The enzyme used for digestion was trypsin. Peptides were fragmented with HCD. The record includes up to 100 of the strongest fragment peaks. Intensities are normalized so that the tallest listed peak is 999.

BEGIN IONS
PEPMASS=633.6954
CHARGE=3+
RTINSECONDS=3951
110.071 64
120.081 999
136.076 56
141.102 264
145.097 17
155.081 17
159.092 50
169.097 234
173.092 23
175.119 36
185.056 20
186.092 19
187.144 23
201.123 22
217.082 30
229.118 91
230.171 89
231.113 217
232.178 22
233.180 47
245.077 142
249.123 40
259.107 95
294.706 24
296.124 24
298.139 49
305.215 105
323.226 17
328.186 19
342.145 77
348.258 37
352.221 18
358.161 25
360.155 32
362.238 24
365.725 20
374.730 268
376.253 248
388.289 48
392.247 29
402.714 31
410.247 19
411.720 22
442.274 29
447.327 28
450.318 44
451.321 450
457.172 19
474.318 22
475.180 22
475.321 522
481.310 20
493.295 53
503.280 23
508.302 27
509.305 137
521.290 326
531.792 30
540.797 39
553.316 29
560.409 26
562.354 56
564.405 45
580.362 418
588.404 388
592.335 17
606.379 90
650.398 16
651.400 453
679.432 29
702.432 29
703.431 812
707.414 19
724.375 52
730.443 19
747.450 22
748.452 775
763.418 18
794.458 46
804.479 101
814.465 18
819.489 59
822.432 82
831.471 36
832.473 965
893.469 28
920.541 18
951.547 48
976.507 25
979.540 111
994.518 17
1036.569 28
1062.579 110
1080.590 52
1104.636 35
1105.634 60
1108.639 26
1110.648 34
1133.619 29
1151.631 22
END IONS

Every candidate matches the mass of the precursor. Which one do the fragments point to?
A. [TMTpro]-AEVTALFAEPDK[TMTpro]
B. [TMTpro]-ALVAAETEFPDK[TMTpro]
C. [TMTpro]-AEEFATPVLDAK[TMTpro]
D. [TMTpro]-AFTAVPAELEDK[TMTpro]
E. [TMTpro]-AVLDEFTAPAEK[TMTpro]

E. Compare the matched b and y ions: 2 for A, 3 for B, 2 for C, 4 for D and 16 for E.

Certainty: very high, 99%
Peak assignments:
- 451.32: y1
- 580.36: y2
- 651.40: y3
- 748.45: y4
- 374.73: y4++
- 819.49: y5
- 410.25: y5++
- 920.54: y6
- 376.25: b1
- 475.32: b2
- 588.40: b3
- 703.43: b4
- 832.47: b5
- 979.54: b6
- 1080.59: b7
- 1151.63: b8
- 562.35: y2-H2O
- 730.44: y4-H2O
- 365.73: y4-H2O++
- 814.47: b5-H2O
- 1062.58: b7-H2O
- 1133.62: b8-H2O
- 348.26: a1
- 447.33: a2
- 560.41: a3
- 804.48: a5
- 951.55: a6
- 141.10: internal AP-CO
- 145.10: internal TA-CO
- 155.08: internal TA-H2O
- 169.10: internal AP
- 173.09: internal TA
- 201.12: internal LD-CO
- 217.08: internal DE-CO
- 229.12: internal LD
- 231.11: internal FT-H2O
- 245.08: internal DE
- 249.12: internal FT
- 298.14: internal PAE
- 328.19: internal VLD
- 358.16: internal LDE
- 120.08: immonium F
- 305.22: tag ion
Likely also present: [TMTpro]-GFPTDATLDDIK[TMTpro], charge 3, m/z 634.36; its peaks: b2 509.31, y2 564.41, y3 679.43, y4 794.46, b5 822.43, b6 893.47, b7 994.52